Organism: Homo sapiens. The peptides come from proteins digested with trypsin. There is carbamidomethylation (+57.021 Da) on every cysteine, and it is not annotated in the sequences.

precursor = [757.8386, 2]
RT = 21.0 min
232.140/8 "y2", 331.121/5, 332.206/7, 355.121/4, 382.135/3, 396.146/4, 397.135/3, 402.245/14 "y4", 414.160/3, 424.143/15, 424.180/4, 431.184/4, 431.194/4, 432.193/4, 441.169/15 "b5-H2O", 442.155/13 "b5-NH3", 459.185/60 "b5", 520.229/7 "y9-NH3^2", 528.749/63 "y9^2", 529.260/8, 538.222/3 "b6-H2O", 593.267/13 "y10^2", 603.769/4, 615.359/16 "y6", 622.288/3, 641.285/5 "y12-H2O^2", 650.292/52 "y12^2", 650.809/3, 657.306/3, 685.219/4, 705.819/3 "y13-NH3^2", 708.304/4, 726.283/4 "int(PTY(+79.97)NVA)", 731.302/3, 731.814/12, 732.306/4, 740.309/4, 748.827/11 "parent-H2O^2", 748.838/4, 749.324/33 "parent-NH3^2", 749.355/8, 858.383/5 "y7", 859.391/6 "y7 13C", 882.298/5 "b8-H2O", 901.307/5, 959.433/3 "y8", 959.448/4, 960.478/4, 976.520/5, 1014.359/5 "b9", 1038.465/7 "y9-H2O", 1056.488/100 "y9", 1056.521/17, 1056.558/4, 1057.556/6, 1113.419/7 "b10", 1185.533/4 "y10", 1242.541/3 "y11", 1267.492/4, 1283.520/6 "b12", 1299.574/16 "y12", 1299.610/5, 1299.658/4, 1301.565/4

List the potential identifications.
SQGGEPTY(+79.97)NVAVGR, probability 0.99

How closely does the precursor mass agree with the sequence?
Calculation gives m/z 757.8354, hence an error of +4.2 ppm.

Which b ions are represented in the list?
b5, b9, b10 and b12.

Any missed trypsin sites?
The peptide contains none.

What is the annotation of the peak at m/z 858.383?
mz=858.383; ion=y7; description=the last 7 residues (YNVAVGR), charge 1+